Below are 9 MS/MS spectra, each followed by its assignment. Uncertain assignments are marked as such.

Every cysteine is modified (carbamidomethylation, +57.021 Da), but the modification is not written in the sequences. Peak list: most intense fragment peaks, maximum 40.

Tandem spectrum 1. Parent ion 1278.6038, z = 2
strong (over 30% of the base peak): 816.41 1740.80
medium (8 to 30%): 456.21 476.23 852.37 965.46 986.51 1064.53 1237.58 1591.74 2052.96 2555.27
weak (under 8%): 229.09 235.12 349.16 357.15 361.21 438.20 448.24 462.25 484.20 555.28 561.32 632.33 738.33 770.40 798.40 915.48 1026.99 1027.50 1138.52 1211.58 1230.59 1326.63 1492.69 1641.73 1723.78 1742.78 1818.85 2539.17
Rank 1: NNAGFPHNIVFDEDAVPSGVDVS(+27.99)K (good, 90%)
Elemental formula: C112H166N30O39
Bond coverage: 15 of 23
Stretches of unproven order: A3-G4, P6-H7, E13-D14, P17-S18, G19-V20, V22-K24
Annotation: y3 at 361.21 | y4 at 476.23 | y6 at 632.33 | y8 at 816.41 | y9 at 915.48 | y10 at 986.51 | y12 at 1230.59 | y14 at 1492.69 | y15 at 1591.74 | y17 at 1818.85 | y19 at 2052.96 | y19++ at 1026.99 | b2 at 229.09 | b4 at 357.15 | b7 at 738.33 | b8 at 852.37 | b9 at 965.46 | b10 at 1064.53 | b11 at 1211.58 | b12 at 1326.63 | b15 at 1641.73 | b16 at 1740.80 | y8-H2O at 798.40 | b16-NH3 at 1723.78 | int. PH at 235.12 | int. PHN at 349.16 | int. PSGVD at 456.21 | int. PHNI at 462.25 | int. PSGVDV at 555.28 | int. PHNIV at 561.32

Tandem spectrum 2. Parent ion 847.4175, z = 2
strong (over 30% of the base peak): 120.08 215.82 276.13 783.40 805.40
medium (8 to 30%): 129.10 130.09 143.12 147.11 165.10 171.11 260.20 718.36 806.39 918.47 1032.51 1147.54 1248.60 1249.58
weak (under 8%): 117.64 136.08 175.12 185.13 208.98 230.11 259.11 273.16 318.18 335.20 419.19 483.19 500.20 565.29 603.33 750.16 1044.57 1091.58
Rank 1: GIFQTDNISDES(+27.99)VIK (good, 85%)
Elemental formula: C73H116N18O28
Bond coverage: 11 of 14
Stretches of unproven order: G1-I2, E11-V13
Annotation: y1 at 147.11 | y2 at 260.20 | y5 at 603.33 | y6 at 718.36 | y7 at 805.40 | y8 at 918.47 | y9 at 1032.51 | y10 at 1147.54 | y11 at 1248.60 | b2 at 171.11 | b3 at 318.18 | y1-H2O at 129.10 | y1-NH3 at 130.09 | a2 at 143.12 | int. QT at 230.11 | int. FQ at 276.13 | immonium F at 120.08

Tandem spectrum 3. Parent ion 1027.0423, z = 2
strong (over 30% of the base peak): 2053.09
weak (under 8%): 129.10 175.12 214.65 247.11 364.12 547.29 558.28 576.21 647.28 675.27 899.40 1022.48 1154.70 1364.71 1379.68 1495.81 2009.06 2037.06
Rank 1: TWGGRPEN(+0.98)VAAAQEALLLR (tentative, 60%)
Annotation: y1 at 175.12 | y11 at 1154.70 | y14 at 1495.81 | b5 at 558.28 | b8 at 899.40 | p at 2053.09

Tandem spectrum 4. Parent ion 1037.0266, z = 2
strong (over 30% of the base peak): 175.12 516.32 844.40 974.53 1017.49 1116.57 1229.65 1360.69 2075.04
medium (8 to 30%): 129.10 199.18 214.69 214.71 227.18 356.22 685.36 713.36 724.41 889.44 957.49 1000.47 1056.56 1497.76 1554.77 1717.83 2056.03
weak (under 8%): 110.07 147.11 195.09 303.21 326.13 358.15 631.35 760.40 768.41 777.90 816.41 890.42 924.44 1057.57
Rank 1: LLEYGHMLVQEQ(+0.98)DNVKR (firm, 99%)
Elemental formula: C90H145N25O29S
Bond coverage: 14 of 16
Stretches of unproven order: N14-V15
Annotation: y1 at 175.12 | y2 at 303.21 | y4 at 516.32 | y5 at 631.35 | y6 at 760.40 | y7 at 889.44 | y8 at 1017.49 | y9 at 1116.57 | y10 at 1229.65 | y11 at 1360.69 | y12 at 1497.76 | y13 at 1554.77 | y13++ at 777.90 | y14 at 1717.83 | b2 at 227.18 | b3 at 356.22 | b6 at 713.36 | b7 at 844.40 | b8 at 957.49 | b9 at 1056.56 | y8-NH3 at 1000.47 | a2 at 199.18 | a6 at 685.36 | a7 at 816.41 | int. GH at 195.09 | int. GHM at 326.13 | int. YGH at 358.15 | immonium H at 110.07

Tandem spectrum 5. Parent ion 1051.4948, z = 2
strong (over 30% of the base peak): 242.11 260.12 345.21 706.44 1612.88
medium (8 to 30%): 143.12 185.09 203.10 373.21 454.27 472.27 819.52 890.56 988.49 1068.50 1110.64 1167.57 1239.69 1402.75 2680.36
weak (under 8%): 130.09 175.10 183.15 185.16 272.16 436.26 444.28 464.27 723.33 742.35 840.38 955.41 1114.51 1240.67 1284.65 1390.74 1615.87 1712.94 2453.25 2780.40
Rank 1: LVGGHYDFVSGKFDTW(+31.99)EL (speculative, 30%)
Annotation: y9 at 1114.51 | b5 at 464.27 | b7 at 742.35 | b9 at 988.49 | a2 at 185.16

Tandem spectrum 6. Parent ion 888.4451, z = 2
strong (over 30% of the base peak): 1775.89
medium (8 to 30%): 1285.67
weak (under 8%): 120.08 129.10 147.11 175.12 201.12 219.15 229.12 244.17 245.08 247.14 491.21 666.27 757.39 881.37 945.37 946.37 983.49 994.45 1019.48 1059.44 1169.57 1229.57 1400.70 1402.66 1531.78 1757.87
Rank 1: FVEDVWSRPGGGGGISR (good, 90%)
Elemental formula: C78H118N24O24
Bond coverage: 5 of 16
Stretches of unproven order: F1-V2, V5-R8, P9-S16
Annotation: y1 at 175.12 | y9 at 757.39 | y13 at 1285.67 | y14 at 1400.70 | b2 at 247.14 | b4 at 491.21 | b8 at 1019.48 | y11-NH3 at 983.49 | a2 at 219.15 | p at 1775.89 | immonium F at 120.08

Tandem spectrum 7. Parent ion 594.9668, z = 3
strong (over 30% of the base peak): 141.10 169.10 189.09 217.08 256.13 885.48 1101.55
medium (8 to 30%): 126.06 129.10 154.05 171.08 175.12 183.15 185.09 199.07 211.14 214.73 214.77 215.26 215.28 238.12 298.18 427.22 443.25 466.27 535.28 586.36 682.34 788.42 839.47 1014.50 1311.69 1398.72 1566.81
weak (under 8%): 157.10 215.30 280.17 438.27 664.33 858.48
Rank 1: SEPASPISEPS(+27.99)SPSKVR (tentative, 45%); else SEPASPISEPSS(+27.99)PSKVR (tentative, 45%)
The doubt is over which residue is modified.
Annotation under the best match: y1 at 175.12 | y5 at 586.36 | y7 at 788.42 | y8 at 885.48 | y8++ at 443.25 | y9 at 1014.50 | y10 at 1101.55 | y12 at 1311.69 | y13 at 1398.72 | y15 at 1566.81 | b2 at 217.08 | b7 at 682.34 | b2-H2O at 199.07 | b7-H2O at 664.33 | a2 at 189.09 | int. PA-CO at 141.10 | int. SP-CO at 157.10 | int. PA at 169.10 | int. PI-CO at 183.15 | int. SP at 185.09 | int. PI at 211.14 | int. PAS-H2O at 238.12 | int. PAS at 256.13 | int. SPI-H2O at 280.17 | int. SPI at 298.18 | int. PISE at 427.22 | int. PASPI at 466.27

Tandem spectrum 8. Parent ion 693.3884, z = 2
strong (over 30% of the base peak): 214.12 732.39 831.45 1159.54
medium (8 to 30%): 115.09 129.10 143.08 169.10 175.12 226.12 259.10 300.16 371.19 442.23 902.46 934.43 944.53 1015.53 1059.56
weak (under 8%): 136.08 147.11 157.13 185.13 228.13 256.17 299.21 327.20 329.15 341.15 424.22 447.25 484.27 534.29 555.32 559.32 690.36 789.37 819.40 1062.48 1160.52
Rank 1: AAALN(+0.98)IVPTSTGAAK (firm, 99%)
Elemental formula: C60H104N16O21
Bond coverage: 9 of 14
Stretches of unproven order: P8-T9, T11-A14
Annotation: y1 at 147.11 | y5 at 447.25 | y6 at 534.29 | y8 at 732.39 | y9 at 831.45 | y10 at 944.53 | y11 at 1059.56 | b2 at 143.08 | b3 at 214.12 | b4 at 327.20 | b5 at 442.23 | b6 at 555.32 | y1-H2O at 129.10 | b5-H2O at 424.22 | a2 at 115.09 | a4 at 299.21 | int. AL-CO at 157.13 | int. AL at 185.13 | int. AAL at 256.17 | int. ALN(+0.98) at 300.16

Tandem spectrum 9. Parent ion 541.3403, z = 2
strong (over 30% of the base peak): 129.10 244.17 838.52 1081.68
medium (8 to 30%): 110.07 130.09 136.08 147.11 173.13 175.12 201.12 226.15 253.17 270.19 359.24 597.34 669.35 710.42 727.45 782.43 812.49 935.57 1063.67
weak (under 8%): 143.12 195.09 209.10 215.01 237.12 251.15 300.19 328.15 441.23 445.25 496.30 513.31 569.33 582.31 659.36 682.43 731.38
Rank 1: LRPTELKPK (firm, 99%)
Elemental formula: C49H88N14O13
Bond coverage: 5 of 8
Stretches of unproven order: L1-R2, P3-E5
Annotation: y1 at 147.11 | y2 at 244.17 | y7 at 812.49 | b2 at 270.19 | b5 at 597.34 | b6 at 710.42 | b7 at 838.52 | b8 at 935.57 | y1-H2O at 129.10 | y1-NH3 at 130.09 | y2-H2O at 226.15 | b2-NH3 at 253.17 | a6 at 682.43 | p at 1081.68 | int. PTE at 328.15 | int. PTEL at 441.23

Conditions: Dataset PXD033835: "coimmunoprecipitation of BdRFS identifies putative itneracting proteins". Species: Brachypodium distachyon. Proteins were digested with trypsin. Acquisition instrument: Q Exactive HF. Fragments with a clear isotope pattern were recalculated as singly charged ions.